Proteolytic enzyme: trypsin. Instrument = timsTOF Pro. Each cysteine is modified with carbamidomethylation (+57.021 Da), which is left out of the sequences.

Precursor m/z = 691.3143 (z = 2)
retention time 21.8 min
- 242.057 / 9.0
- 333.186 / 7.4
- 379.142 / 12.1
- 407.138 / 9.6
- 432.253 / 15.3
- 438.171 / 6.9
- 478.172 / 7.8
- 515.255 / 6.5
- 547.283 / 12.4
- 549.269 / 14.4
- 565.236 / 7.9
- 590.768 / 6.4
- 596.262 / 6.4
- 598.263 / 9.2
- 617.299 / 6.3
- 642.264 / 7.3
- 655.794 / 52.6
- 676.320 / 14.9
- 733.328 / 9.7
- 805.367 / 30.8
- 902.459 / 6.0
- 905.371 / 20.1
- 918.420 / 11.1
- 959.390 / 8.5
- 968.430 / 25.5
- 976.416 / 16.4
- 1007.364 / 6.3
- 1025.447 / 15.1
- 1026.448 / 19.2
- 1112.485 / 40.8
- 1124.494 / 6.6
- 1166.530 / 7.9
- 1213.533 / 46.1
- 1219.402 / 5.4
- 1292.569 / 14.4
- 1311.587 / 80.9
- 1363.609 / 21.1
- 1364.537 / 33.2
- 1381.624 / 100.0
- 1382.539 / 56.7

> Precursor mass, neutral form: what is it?
The value is 1380.614 Da, the product of (m/z − 1.00728) and 2.

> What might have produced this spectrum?
APTSGYEEDVGTR 0.99

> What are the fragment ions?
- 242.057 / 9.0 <?>
- 333.186 / 7.4 <y3>
- 379.142 / 12.1 <?>
- 407.138 / 9.6 <?>
- 432.253 / 15.3 <y4>
- 438.171 / 6.9 <?>
- 478.172 / 7.8 <?>
- 515.255 / 6.5 <?>
- 547.283 / 12.4 <y5>
- 549.269 / 14.4 <?>
- 565.236 / 7.9 <?>
- 590.768 / 6.4 <?>
- 596.262 / 6.4 <?>
- 598.263 / 9.2 <y11-H2O^2>
- 617.299 / 6.3 <?>
- 642.264 / 7.3 <?>
- 655.794 / 52.6 <y12^2>
- 676.320 / 14.9 <y6>
- 733.328 / 9.7 <?>
- 805.367 / 30.8 <y7>
- 902.459 / 6.0 <?>
- 905.371 / 20.1 <?>
- 918.420 / 11.1 <?>
- 959.390 / 8.5 <?>
- 968.430 / 25.5 <y8>
- 976.416 / 16.4 <?>
- 1007.364 / 6.3 <?>
- 1025.447 / 15.1 <y9>
- 1026.448 / 19.2 <y9+i>
- 1112.485 / 40.8 <y10>
- 1124.494 / 6.6 <?>
- 1166.530 / 7.9 <?>
- 1213.533 / 46.1 <y11>
- 1219.402 / 5.4 <?>
- 1292.569 / 14.4 <y12-H2O>
- 1311.587 / 80.9 <?>
- 1363.609 / 21.1 <?>
- 1364.537 / 33.2 <?>
- 1381.624 / 100.0 <precursor>
- 1382.539 / 56.7 <?>